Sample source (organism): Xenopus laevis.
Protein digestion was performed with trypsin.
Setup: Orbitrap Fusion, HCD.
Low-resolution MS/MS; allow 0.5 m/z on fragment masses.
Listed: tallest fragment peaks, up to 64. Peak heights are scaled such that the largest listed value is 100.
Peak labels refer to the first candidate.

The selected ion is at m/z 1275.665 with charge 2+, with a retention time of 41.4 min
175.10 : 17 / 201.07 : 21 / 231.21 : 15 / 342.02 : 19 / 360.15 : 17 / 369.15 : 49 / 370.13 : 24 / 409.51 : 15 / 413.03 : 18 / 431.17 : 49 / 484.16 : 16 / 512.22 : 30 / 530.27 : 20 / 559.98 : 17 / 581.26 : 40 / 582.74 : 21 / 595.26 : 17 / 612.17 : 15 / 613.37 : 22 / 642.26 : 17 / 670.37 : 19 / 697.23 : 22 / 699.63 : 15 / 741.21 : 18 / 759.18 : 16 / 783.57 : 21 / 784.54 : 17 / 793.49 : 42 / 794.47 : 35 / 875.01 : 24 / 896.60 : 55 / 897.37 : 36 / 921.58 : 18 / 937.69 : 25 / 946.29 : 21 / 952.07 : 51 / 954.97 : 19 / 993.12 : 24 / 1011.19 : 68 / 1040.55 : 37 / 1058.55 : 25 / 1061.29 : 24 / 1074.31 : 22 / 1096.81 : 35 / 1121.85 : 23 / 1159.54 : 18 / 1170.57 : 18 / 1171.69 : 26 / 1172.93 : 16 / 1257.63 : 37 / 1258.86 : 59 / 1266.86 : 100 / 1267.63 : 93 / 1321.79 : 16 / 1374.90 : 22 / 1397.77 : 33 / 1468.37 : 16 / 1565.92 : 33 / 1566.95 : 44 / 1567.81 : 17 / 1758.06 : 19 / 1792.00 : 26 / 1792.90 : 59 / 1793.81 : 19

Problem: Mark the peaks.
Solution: 175.10 is y1 +R, 369.15 is y3 +PP, 581.26 is y5 +IV, 793.49 is y7 +PD, 921.58 is y8 +K, 1058.55 is y9 +H, 1171.69 is y10 +I, 1397.77 is y12 +PE, 699.63 is y12 2+, 1565.92 is y14 +PA, 783.57 is y14 2+, 1792.00 is y16 +PE, 896.60 is y16 2+, 1011.19 is y18 2+ +TQ, 231.21 is b2 +ET, 360.15 is b3 +E, 431.17 is b4 +A, 530.27 is b5 +V, 1040.55 is y9-H2O, 342.02 is b3-H2O, 413.03 is b4-H2O, 512.22 is b5-H2O, 613.37 is b6-H2O, 741.21 is b7-H2O, 1266.86 is prec-H2O 2+

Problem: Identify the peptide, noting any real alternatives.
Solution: ETEAVTQPEPAPEIHKPDIVPPR (firm, 99%)

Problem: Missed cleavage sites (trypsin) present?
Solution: None.

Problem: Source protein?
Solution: Y-box-binding protein 2-B (ybx2-b, P45441), residues 8 to 30.

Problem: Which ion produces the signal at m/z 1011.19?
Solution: The peak at m/z 1011.19 is y18 2+: the last 18 residues (TQPEPAPEIHKPDIVPPR), charge 2+.

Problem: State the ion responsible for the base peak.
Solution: Identity of m/z 1266.86: prec-H2O 2+ - the whole peptide after loss of water.